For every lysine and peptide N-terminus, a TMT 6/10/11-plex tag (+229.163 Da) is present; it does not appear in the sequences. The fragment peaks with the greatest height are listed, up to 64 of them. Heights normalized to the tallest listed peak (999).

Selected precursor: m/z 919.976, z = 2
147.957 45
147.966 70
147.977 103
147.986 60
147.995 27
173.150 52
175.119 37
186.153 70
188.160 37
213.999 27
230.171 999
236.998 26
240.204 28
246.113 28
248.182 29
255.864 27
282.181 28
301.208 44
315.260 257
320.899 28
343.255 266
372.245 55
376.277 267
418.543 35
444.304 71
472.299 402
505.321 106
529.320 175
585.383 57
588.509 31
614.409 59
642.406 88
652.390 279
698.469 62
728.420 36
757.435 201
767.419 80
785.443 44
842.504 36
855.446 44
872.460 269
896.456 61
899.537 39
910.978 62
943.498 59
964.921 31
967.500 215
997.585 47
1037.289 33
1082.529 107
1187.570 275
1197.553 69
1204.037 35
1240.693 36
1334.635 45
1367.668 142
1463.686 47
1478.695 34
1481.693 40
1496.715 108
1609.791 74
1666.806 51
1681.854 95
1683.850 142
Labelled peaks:
y1 +K 376.277
y2 +E 505.321
y3 +F 652.390
y4 +D 767.419
y5 +E 896.456
y6 +A 967.500
y7 +D 1082.529
y8 +D 1197.553
y10 +GI 1367.668
y11 +E 1496.715
b1 +I 343.255
b2 +E 472.299
b3 +G 529.320
b4 +I 642.406
b5 +D 757.435
b6 +D 872.460
b7 +A 943.498
b9 +ED 1187.570
b10 +F 1334.635
b11 +E 1463.686
y11-H2O 1478.695
a1 315.260
a2 444.304
a4 614.409
parent-H2O^2 910.978
whole tag 230.171
Putative peptide: IEGIDDAEDFEK (prob. 0.99)
Monoisotopic mass: 1837.9351 Da | Backbone bonds with an ion: 11 of 11 | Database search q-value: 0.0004 | Source protein: Unconventional myosin-Vb (MYO5B, A0A8P0T007) | Protein positions: 346-357

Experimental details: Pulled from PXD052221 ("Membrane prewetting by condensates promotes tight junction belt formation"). The biological material was derived from Canis lupus familiaris. Sample details: strain: MDCK-II. Protease: trypsin. Instrument for these spectra: Orbitrap Fusion Lumos.